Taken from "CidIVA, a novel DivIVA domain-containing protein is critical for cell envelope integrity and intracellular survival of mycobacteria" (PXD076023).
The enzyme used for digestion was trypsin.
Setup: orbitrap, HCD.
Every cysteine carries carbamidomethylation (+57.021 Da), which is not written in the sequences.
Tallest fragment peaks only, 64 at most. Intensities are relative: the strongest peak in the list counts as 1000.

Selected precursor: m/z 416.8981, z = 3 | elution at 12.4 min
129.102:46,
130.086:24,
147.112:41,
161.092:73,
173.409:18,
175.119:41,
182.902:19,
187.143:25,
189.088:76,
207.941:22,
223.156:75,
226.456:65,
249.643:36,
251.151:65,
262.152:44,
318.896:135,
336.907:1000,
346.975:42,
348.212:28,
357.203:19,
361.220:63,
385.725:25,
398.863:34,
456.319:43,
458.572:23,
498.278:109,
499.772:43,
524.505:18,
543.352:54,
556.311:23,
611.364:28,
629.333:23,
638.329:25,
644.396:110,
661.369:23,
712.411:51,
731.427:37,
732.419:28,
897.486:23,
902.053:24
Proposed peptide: HITGQTLHVSR
Estimated confidence: near certain, 99%
Alternatives: none
Mass error: -0.8 ppm
Intensity explained: 23%
Cleavages seen: 9 of 10
Observed mass: 1247.672 Da
Peak identities: 175.119 is y1, 262.152 is y2, 361.220 is y3, 498.278 is y4, 249.643 is y4++, 611.364 is y5, 712.411 is y6, 897.486 is y8, 499.772 is y9++, 556.311 is y10++, 251.151 is b2, 638.329 is b6, 223.156 is a2